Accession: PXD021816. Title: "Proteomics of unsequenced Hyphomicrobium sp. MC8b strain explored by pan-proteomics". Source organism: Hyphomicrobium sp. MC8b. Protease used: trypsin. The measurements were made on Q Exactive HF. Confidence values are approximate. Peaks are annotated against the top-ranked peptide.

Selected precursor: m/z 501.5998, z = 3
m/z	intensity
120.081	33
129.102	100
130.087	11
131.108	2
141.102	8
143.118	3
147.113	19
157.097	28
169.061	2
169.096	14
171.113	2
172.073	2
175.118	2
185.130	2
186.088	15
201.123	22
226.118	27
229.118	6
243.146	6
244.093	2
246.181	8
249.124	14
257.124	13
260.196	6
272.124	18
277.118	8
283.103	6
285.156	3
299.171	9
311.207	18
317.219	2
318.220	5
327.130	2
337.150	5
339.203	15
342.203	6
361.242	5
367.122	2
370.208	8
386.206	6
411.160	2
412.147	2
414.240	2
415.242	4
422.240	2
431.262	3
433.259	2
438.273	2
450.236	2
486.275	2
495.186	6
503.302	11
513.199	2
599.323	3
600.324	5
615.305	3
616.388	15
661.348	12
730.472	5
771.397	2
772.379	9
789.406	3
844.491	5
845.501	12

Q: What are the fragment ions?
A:
ion	m/z
y(1)	147.113
y(2)	260.196
y(3)	361.242
y(6)	661.348
y(7)	789.406
b(2)	277.118
b(6)	615.305
y(1)-H2O	129.102
y(1)-NH3	130.087
y(7)-H2O	771.397
y(7)-NH3	772.379
y(7)-H2O^2	386.206
a(2)	249.124
int PAG	226.118
int VQG	285.156
int PAGL	339.203
F immonium	120.081

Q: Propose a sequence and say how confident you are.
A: FEPAGLVQGNETIK (confidence 99%)

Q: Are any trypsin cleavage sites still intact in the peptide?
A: None.

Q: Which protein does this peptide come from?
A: Vitamin B12-dependent ribonucleotide reductase (SAMN04488557_1937, A0A1I7NFM8, Hyphomicrobium facile), residues 1057 to 1070 (shared; other genes: 1).